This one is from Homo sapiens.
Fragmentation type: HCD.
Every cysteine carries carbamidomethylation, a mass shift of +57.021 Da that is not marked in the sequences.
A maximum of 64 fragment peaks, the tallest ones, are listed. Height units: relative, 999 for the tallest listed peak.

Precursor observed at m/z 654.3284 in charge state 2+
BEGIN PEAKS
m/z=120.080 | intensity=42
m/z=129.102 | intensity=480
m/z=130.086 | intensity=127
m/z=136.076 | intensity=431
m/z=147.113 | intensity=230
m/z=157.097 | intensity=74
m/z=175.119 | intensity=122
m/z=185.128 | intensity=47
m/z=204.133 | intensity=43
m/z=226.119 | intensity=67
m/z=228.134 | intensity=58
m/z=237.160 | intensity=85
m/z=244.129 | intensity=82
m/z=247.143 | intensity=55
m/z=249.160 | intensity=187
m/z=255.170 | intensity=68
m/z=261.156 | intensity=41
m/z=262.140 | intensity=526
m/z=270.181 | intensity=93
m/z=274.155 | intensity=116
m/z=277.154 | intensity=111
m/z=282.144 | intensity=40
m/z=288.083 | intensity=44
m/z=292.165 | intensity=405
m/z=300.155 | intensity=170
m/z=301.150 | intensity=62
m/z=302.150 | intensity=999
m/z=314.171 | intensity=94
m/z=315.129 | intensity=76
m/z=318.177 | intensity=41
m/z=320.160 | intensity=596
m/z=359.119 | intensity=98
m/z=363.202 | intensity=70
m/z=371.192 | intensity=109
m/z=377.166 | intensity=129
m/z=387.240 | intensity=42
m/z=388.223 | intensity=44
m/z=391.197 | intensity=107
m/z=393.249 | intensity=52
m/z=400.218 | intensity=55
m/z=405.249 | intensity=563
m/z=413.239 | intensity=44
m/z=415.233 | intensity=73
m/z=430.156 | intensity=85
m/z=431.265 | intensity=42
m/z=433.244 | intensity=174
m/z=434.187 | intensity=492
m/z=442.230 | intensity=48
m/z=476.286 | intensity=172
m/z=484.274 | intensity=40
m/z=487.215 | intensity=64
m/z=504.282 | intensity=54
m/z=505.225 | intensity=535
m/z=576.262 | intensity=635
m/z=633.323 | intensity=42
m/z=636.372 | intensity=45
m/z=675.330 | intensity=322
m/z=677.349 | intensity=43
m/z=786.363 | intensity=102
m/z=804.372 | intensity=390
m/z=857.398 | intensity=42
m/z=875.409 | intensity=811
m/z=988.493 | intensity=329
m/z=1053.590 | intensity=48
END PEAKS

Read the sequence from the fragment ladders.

The neutral mass of the precursor (m/z 654.3284, 2+) is 1306.642 Da.

y ladder as read from the C-terminus, with water plus a proton (19.018) as the base:
y1 147.113: +128.095 = K
y2 262.140: +115.027 = D
y3 377.166: +115.026 = D
y4 434.187: +57.021 = G
y5 505.225: +71.038 = A
y6 576.262: +71.037 = A
y7 675.330: +99.068 = V
y8 804.372: +129.042 = E
y9 875.409: +71.037 = A
y10 988.493: +113.084 = L/I
Difference between MH+ and the last y ion: 319.16 = a mass that would fit R + Y

Putting the steps together: [gap 319.16]LAEVAAGDDK. This is not a full sequence. Read L as L or I.

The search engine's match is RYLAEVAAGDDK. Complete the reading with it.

The gap of 319.16 is RY, calculated 319.164.
Whole peptide: calculated 1306.652 Da, measured 1306.642.

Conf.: 90%
Fragment ions: 129.102 [y1-18] | 130.086 [y1-17] | 136.076 [imm Y] | 147.113 [y1] | 185.128 [internal LA] | 244.129 [y2-18] | 249.160 [internal YL-28] | 262.140 [y2] | 277.154 [internal YL] | 282.144 [internal AEV-18] | 288.083 [internal GDD] | 300.155 [internal AEV] | 314.171 [internal LAE] | 315.129 [internal AAGD] | 359.119 [internal AGDD] | 371.192 [internal AEVA] | 377.166 [y3] | 413.239 [internal LAEV] | 434.187 [y4] | 487.215 [y5-18] | 505.225 [y5] | 576.262 [y6] | 675.330 [y7] | 786.363 [y8-18] | 804.372 [y8] | 857.398 [y9-18] | 875.409 [y9] | 988.493 [y10]